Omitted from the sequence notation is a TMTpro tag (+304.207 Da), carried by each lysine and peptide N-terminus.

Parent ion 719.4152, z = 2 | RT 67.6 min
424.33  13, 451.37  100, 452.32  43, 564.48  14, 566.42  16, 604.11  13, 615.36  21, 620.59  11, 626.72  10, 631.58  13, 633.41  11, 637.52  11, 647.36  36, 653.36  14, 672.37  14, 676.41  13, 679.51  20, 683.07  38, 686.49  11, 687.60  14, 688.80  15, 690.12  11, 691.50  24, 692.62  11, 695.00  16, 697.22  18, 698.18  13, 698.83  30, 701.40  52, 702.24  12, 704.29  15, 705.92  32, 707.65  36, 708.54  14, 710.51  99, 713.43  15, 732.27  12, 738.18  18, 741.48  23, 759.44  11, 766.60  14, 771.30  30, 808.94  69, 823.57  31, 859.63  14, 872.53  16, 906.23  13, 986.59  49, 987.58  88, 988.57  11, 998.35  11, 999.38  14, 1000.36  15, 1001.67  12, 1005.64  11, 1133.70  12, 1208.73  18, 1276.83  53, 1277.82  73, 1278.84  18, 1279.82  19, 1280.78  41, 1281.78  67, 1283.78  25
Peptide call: FYGSLDK - very strong, 98%
PTMs: only the fixed ones; Calculated monoisotopic mass: 1436.8161 Da; Precursor mass error: -0.1 ppm; Cleavages seen: 6 of 6; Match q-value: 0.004; Protein match: Larval serum protein 2 (Lsp2, Q24388); Measured neutral mass: 1436.816 Da
Ions assigned: 451.37 -> y1, 710.51 -> precursor-H2O 2+, 987.58 -> b6, 986.59 -> y6, 823.57 -> y5, 741.48 -> b4-H2O, 615.36 -> b2, 679.51 -> y3, 872.53 -> b5, 566.42 -> y2, 672.37 -> b3, 766.60 -> y4, 424.33 -> a1, 988.57 -> b6 isotope, 759.44 -> b4

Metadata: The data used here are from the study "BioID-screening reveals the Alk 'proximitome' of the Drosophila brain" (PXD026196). Species of origin: Drosophila melanogaster. Conditions of this sample: material: larval brain; extract: streptavidin pull-down of biotinylated proteins. enzyme=trypsin. Instrument: Orbitrap Fusion Lumos, CID. The fragment scans are low resolution (about ±0.5 m/z).